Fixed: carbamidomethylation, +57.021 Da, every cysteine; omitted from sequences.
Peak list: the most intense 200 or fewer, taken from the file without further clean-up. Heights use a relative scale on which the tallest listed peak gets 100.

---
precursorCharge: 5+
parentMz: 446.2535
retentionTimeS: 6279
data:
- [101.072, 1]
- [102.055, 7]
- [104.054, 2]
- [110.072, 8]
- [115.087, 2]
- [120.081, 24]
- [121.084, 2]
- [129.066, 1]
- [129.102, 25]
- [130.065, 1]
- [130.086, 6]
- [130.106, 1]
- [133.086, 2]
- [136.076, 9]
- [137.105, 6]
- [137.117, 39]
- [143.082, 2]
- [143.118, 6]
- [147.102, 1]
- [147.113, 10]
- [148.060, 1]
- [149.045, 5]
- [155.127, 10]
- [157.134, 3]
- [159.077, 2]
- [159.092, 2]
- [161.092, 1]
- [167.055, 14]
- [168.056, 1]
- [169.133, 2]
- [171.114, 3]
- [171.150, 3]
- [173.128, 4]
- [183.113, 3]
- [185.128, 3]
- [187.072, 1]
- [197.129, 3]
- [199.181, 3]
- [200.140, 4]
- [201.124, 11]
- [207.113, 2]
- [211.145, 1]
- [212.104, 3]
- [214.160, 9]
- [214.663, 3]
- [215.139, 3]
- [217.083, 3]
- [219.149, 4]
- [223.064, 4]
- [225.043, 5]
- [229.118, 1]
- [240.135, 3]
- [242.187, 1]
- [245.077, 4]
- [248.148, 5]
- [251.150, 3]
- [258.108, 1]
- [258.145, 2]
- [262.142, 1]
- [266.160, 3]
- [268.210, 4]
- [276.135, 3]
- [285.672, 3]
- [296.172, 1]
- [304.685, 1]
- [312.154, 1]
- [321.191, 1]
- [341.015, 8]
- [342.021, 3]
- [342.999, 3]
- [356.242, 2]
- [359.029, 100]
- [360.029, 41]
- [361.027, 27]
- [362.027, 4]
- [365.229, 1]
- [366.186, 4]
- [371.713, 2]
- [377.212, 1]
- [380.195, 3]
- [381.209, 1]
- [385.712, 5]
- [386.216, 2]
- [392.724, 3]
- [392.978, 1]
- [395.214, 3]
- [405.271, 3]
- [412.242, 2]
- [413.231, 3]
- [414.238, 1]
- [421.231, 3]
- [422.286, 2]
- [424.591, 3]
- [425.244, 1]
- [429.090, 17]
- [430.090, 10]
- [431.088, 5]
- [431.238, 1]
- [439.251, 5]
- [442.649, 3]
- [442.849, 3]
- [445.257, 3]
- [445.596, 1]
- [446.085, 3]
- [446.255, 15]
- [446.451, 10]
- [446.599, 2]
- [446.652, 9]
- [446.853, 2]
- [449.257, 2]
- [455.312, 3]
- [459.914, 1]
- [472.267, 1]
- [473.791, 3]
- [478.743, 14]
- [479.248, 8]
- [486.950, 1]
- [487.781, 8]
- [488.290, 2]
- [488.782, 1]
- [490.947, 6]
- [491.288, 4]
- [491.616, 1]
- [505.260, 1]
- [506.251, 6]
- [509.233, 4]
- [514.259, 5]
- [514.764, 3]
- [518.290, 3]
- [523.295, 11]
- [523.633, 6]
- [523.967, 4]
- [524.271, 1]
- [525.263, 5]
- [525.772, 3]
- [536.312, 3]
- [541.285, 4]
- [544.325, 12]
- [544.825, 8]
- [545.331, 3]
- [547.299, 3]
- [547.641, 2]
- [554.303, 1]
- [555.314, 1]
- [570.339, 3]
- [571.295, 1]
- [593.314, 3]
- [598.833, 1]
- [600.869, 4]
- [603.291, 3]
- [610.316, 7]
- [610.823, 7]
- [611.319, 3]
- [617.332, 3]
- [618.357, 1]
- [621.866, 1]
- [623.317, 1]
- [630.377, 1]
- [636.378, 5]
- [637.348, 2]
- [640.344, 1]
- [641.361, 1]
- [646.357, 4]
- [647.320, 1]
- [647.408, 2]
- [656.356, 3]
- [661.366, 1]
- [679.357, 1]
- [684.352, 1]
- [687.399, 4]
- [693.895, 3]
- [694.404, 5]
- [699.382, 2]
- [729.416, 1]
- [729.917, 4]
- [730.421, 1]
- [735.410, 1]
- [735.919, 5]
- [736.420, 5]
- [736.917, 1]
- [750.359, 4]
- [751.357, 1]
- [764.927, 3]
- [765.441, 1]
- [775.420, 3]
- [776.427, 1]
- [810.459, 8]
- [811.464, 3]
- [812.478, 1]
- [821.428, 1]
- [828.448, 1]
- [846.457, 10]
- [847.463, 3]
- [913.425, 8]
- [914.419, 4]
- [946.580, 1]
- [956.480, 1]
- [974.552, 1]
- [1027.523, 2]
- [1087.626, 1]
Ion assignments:
ion	m/z
y1 +K	147.113
y4 +ELE	518.290
y5 +E	647.320
y6 +K	775.420
y7 +A	846.457
y8 +K	974.552
y8²⁺	487.781
y9 +L	1087.626
y9²⁺	544.325
y10²⁺ +L	600.869
y11²⁺ +A	636.378
y11³⁺	424.591
y12²⁺ +D	693.895
y13²⁺ +A	729.416
y14²⁺ +A	764.927
b3 +RKA	356.242
b4 +V	455.312
b5 +D	570.339
b5²⁺	285.672
b6 +E	699.382
b7²⁺ +A	385.712
b8²⁺ +A	421.231
b9 +D	956.480
b9²⁺	478.743
b10 +A	1027.523
b10²⁺	514.259
y1-H2O	129.102
y1-NH3	130.086
y2-H2O	258.145
y7-H2O	828.448
b4-H2O²⁺	219.149
b10-H2O²⁺	505.260
precursor-H2O⁵⁺	442.649
precursor-NH3⁵⁺	442.849
precursor⁵⁺	446.255
imm. E	102.055
y1-H2O 13C	130.106
b7²⁺ 13C	386.216
precursor⁵⁺ 13C	446.451
precursor⁵⁺ 13C2	446.652
precursor⁵⁺ 13C3	446.853
b9²⁺ 13C	479.248
b10²⁺ 13C	514.764
y9²⁺ 13C	544.825
y9²⁺ 13C2	545.331
y6 13C	776.427
y7 13C	847.463
Best candidate: RKAVDEAADALLKAKEELEK (0.99)
Precursor mass error: +4.1 ppm | Bond coverage: 15 of 19 | Source protein: MICOS complex subunit MIC60 (IMMT, Q16891) | Location: 285-304 | Neutral mass: 2226.231 Da | Residues whose order the peaks leave open: R1-A3, E17-E19

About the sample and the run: Source organism: Homo sapiens. Conditions of this sample: material: prostate tissue, FFPE radical prostatectomy; extract: whole cell protein extract, FASP digest; method: super-SILAC spike-in, SAX fractionation, Q Exactive. Proteins were subjected to digestion with trypsin. Fragmentation | HCD.